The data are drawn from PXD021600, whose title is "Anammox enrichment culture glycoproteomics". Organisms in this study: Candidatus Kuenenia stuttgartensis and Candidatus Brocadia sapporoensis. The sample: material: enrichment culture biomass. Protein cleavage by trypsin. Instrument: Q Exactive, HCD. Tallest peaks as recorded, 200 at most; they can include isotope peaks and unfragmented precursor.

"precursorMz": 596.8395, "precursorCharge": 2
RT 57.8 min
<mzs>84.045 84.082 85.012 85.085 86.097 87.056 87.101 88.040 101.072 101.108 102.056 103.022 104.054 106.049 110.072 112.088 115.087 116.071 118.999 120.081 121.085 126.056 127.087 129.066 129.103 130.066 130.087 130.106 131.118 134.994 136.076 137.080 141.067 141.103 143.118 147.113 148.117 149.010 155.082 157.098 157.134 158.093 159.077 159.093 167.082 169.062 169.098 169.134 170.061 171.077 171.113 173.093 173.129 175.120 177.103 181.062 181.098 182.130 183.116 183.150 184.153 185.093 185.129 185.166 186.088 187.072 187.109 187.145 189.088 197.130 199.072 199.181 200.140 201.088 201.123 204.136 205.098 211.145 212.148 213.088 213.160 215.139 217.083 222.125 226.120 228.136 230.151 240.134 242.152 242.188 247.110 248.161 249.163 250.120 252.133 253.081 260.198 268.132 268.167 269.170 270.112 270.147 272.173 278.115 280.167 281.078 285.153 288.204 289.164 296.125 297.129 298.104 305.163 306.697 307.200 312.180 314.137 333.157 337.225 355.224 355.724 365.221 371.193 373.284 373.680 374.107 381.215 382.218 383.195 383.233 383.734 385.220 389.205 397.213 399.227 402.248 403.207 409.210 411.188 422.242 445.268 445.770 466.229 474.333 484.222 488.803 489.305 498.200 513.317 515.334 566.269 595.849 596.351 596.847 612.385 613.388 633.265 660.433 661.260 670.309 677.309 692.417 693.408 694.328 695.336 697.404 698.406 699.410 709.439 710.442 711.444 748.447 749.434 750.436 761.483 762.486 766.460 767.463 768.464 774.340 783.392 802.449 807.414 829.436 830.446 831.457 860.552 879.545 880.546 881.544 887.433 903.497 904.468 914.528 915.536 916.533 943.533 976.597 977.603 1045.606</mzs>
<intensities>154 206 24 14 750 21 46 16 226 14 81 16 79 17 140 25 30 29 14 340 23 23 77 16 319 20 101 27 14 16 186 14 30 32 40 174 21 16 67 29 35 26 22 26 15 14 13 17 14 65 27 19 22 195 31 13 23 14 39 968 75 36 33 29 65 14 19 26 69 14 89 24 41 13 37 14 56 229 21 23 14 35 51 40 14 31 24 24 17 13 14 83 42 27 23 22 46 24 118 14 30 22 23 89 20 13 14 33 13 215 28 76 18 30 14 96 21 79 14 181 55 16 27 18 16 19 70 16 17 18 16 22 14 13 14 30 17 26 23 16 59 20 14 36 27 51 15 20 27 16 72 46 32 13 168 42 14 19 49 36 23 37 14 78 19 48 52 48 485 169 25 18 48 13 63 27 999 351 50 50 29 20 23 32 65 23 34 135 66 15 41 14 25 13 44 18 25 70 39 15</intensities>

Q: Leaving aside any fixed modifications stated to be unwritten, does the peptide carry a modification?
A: No reportable modification.

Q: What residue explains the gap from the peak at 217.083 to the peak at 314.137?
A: A gap of 97.054 fits proline (P), residue mass 97.053.

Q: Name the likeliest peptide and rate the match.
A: ESPIGPPINIR
Reliability: confident, 99%

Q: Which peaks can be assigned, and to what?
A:
| m/z | ion |
|---|---|
| 84.045 | E-H2O immonium |
| 86.097 | L/I immonium |
| 87.056 | N immonium |
| 87.101 | L/I immonium isotope |
| 102.056 | a1 |
| 112.088 | R-NH3 immonium |
| 158.093 | y1-NH3 |
| 175.120 | y1 |
| 189.088 | a2 |
| 199.072 | b2-H2O |
| 217.083 | b2 |
| 252.133 | int GPP |
| 268.167 | int PIG |
| 269.170 | int PIG isotope |
| 288.204 | y2 |
| 296.125 | b3-H2O |
| 297.129 | b3-H2O isotope |
| 306.697 | y5++ |
| 307.200 | y5++ isotope |
| 314.137 | b3 |
| 355.224 | y6++ |
| 355.724 | y6++ isotope |
| 365.221 | int PIGP |
| 385.220 | y3-NH3 |
| 402.248 | y3 |
| 409.210 | b4-H2O |
| 422.242 | int PPIN |
| 466.229 | b5-H2O |
| 488.803 | y9++ |
| 489.305 | y9++ isotope |
| 515.334 | y4 |
| 612.385 | y5 |
| 613.388 | y5 isotope |
| 692.417 | y6-NH3 |
| 709.439 | y6 |
| 710.442 | y6 isotope |
| 711.444 | y6 2nd isotope |
| 749.434 | y7-NH3 |
| 750.436 | y7-NH3 isotope |
| 766.460 | y7 |
| 767.463 | y7 isotope |
| 768.464 | y7 2nd isotope |
| 879.545 | y8 |
| 880.546 | y8 isotope |
| 881.544 | y8 2nd isotope |
| 976.597 | y9 |
| 977.603 | y9 isotope |
Further peaks fit a co-eluting peptide: TGDSHYILPIQYNNR (3+), giving b2 159.077, y2 289.164, y3 403.207, b5 498.200, y4 566.269, b6 661.260, y5 694.328, b7 774.340, y6 807.414, b8 887.433, y7 904.468